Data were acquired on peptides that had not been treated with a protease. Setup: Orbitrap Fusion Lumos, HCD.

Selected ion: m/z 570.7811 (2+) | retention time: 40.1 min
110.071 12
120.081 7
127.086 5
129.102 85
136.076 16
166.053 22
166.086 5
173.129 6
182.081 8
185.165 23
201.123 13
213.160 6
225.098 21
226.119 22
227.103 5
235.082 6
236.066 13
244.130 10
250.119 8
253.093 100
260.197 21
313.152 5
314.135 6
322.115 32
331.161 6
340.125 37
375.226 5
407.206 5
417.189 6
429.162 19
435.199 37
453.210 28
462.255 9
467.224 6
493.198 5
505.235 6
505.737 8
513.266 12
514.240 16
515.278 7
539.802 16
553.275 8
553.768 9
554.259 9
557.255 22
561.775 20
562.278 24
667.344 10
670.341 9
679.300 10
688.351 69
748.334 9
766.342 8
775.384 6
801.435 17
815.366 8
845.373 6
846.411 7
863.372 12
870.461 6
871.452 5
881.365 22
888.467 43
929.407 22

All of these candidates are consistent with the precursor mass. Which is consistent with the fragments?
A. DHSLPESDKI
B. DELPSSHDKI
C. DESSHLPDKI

(A)
Count of matched b and y ions: 14 for A, 6 for B and 6 for C.

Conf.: very high, 99%
Explained peaks: imm. H at 110.071, SL-28 internal at 173.129, SL internal at 201.123, a2 at 225.098, PE internal at 227.103, b2-18 at 235.082, DK internal at 244.130, b2 at 253.093, y2 at 260.197, SDK-18 internal at 313.152, PES internal at 314.135, b3-18 at 322.115, SDK internal at 331.161, b3 at 340.125, y3 at 375.226, PESD internal at 429.162, b4-18 at 435.199, b4 at 453.210, y4 at 462.255, b9^2 at 505.235, y9^2 at 513.266, PESDK internal at 557.255, precursor-18^2 at 561.775, precursor-18^2 M+1 at 562.278, y6-18 at 670.341, b6 at 679.300, y6 at 688.351, b7 at 766.342, y7 at 801.435, y8-18 at 870.461, b8 at 881.365, y8 at 888.467